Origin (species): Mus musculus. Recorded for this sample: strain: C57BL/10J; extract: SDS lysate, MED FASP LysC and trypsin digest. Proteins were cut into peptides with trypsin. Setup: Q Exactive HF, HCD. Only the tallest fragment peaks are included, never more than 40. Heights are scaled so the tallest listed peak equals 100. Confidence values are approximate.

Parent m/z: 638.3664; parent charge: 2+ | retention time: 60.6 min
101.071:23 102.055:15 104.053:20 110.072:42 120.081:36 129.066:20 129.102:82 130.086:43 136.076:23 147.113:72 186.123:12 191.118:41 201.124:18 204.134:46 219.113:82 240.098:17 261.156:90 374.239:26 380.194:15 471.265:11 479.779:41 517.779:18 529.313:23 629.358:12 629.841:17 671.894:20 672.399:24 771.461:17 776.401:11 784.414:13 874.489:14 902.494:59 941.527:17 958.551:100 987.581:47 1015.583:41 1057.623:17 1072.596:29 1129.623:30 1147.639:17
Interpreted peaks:
ion	m/z
imm M	104.05
imm F	120.08
y1-H2O	129.10
y1-NH3	130.09
y1	147.11
y2-H2O	186.12
a2	191.12
internal-TV	201.12
y2	204.13
b2	219.11
y3	261.16
y4	374.24
y9-NH3++	471.27
y9++	479.78
y10++	529.31
precursor-H2O++	629.36
b8	902.49
y9-NH3	941.53
y9	958.55
a9	987.58
b9	1015.58
y10	1057.62
b10	1072.60
b11	1129.62
Match: AFVPRTVMIGGK [0.99]
PTMs: none | Calculated monoisotopic mass: 1274.7169 Da | Precursor mass error: +1.0 ppm | Matched intensity: 76% | Cleavages seen: 6 of 11 | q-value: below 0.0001 | From protein: Glycogen phosphorylase, brain form (Pygb, Q8CI94) | Location: 598-609 | Organism: Mus musculus | Residues whose order the peaks leave open: A1-F2, P4-M8